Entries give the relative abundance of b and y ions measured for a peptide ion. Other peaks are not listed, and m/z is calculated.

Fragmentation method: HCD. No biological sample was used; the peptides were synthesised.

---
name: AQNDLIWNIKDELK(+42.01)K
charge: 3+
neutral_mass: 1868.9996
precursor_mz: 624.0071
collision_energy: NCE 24
mz: [200.103,314.146,429.173,515.301,542.257,608.340,664.882,674.372,721.424,778.938,802.467,835.959,899.989,1029.594,1215.673]
rel: [19,2,2,2,1,13,15,1,10,15,2,100,2,1,3]
annotation: ["b2","b3","b4","y8^2+","b5","y9^2+","y10^2+","y5","y11^2+","y12^2+","y6","y13^2+","y14^2+","y8","y9"]

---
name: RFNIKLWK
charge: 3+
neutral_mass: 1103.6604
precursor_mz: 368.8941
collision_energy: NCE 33
mz: [147.113,209.614,287.689,304.177,333.192,386.745,418.220,446.276,531.304,574.371,659.399,687.455,772.483]
rel: [31,2,1,22,41,11,100,21,25,12,25,1,7]
annotation: ["y1","b3^2+","y4^2+","b2","y2","b6^2+","b3","y3","b4","y4","b5","y5","b6"]

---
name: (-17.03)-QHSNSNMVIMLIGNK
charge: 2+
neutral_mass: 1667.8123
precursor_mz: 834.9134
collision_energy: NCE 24
mz: [147.113,249.098,261.156,318.177,336.130,431.261,450.173,537.205,544.345,651.248,675.386,782.289,788.470,881.357,887.538,994.441,1018.579,1125.482,1132.622,1219.654,1238.566,1333.697,1351.650,1420.729]
rel: [22,40,11,100,23,43,21,20,24,21,44,33,40,32,20,38,11,14,12,15,22,10,15,13]
annotation: ["y1","b2","y2","y3","b3","y4","b4","b5","y5","b6","y6","b7","y7","b8","y8","b9","y9","b10","y10","y11","b11","y12","b12","y13"]

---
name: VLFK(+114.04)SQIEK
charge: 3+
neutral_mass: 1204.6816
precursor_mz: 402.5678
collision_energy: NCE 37
mz: [147.113,213.160,259.153,276.155,389.239,423.738,497.272,517.298,604.330,846.468,993.536]
rel: [55,29,7,43,41,2,4,13,100,16,4]
annotation: ["y1","b2","y4^2+","y2","y3","y6^2+","y7^2+","y4","y5","y6","y7"]

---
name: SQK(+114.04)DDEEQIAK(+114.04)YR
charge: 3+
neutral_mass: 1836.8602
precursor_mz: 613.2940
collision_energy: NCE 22
mz: [175.119,216.098,326.182,338.182,382.724,446.754,473.691,511.275,537.720,580.320,594.262,651.357,690.823,764.441,811.892,817.332,892.500,946.375,1074.433]
rel: [6,19,12,15,10,8,14,9,41,22,24,100,9,46,54,7,11,12,35]
annotation: ["y1","b2","y4^2+","y2","y5^2+","y6^2+","b7^2+","y7^2+","b8^2+","y3","b9^2+","y4","y10^2+","y5","y11^2+","b6","y6","b7","b8"]

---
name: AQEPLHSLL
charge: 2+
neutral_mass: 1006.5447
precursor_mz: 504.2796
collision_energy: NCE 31
mz: [132.102,200.103,235.142,329.146,340.211,469.277,679.414,763.373,808.456]
rel: [12,100,14,18,8,31,53,6,31]
annotation: ["y1","b2","y4^2+","b3","y6^2+","y4","y6","b7","y7"]

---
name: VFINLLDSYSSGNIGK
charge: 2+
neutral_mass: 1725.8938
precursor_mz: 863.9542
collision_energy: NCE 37
mz: [147.113,204.134,247.144,317.218,360.228,431.261,474.271,488.283,575.315,587.355,662.347,825.410,912.442,1027.469,1140.553,1253.637,1367.680,1480.764]
rel: [12,36,100,21,13,14,16,36,26,10,34,14,24,32,24,7,7,2]
annotation: ["y1","y2","b2","y3","b3","y4","b4","y5","y6","b5","y7","y8","y9","y10","y11","y12","y13","y14"]

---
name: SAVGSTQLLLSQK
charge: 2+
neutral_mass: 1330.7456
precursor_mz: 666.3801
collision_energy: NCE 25
mz: [147.113,159.076,258.145,275.171,315.166,362.203,402.198,465.785,475.287,503.246,509.301,537.811,587.346,588.372,622.864,631.305,701.456,744.389,829.514,857.473,930.562,970.557,1017.594,1057.589,1074.615,1173.684]
rel: [9,41,36,8,15,68,6,2,40,2,2,3,73,26,3,4,20,7,17,8,25,7,23,6,100,13]
annotation: ["y1","b2","b3","y2","b4","y3","b5","y8^2+","y4","b6","y9^2+","y10^2+","y11^2+","y5","y12^2+","b7","y6","b8","y7","b9","y8","b10","y9","b11","y10","y11"]

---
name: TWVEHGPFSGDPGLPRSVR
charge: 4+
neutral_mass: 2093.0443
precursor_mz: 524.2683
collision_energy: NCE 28
mz: [175.119,288.134,294.515,441.269,462.249,526.943,569.957,570.810,602.980,607.267,644.344,665.006,692.870,710.326,721.381,789.910,954.447]
rel: [1,19,1,100,2,13,5,9,52,1,4,10,8,1,11,2,1]
annotation: ["y1","b2","y8^3+","y8^2+","y13^3+","y15^3+","y16^3+","y11^2+","y17^3+","b11^2+","y12^2+","y18^3+","y13^2+","b6","y14^2+","y15^2+","b8"]

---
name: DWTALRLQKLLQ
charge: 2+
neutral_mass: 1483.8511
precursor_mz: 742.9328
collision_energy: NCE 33
mz: [147.076,260.160,302.114,373.245,403.161,428.737,474.198,501.340,541.856,556.814,587.282,592.380,613.356,629.398,669.898,685.419,742.482,856.468,898.583,984.526,1011.667,1082.704,1112.621,1183.752,1225.705,1338.789]
rel: [100,74,36,4,12,2,5,9,3,3,2,6,58,2,27,11,2,13,6,22,5,7,19,8,15,7]
annotation: ["y1","y2","b2","y3","b3","b7^2+","b4","y4","y9^2+","b9^2+","b5","y10^2+","b10^2+","y5","b11^2+","y11^2+","y6","b7","y7","b8","y8","y9","b9","y10","b10","b11"]

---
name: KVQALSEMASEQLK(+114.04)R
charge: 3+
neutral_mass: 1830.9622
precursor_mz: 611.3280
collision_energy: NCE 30
mz: [175.119,356.229,378.716,394.225,417.257,427.266,437.741,444.236,473.259,479.755,530.341,538.779,540.350,627.382,658.399,756.425,787.442,802.907,874.474,887.466,945.511,958.503,1045.535,1076.552,1174.577]
rel: [26,5,4,5,48,3,18,8,6,8,70,4,22,12,74,100,38,4,84,52,41,28,7,9,7]
annotation: ["y1","b3","b7^2+","y5^2+","y2","b4","y6^2+","b8^2+","y7^2+","b9^2+","y3","y8^2+","b5","b6","y4","b7","y5","y13^2+","y6","b8","y7","b9","b10","y8","b11"]

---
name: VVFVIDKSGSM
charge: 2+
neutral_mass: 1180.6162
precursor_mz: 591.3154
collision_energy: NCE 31
mz: [150.058,199.144,237.090,294.112,346.213,369.179,381.144,418.713,445.281,492.247,509.239,624.266,737.350,836.418,983.487,1082.555]
rel: [15,73,5,2,50,3,2,1,10,4,16,43,100,36,54,3]
annotation: ["y1","b2","y2","y3","b3","y7^2+","y4","y8^2+","b4","y9^2+","y5","y6","y7","y8","y9","y10"]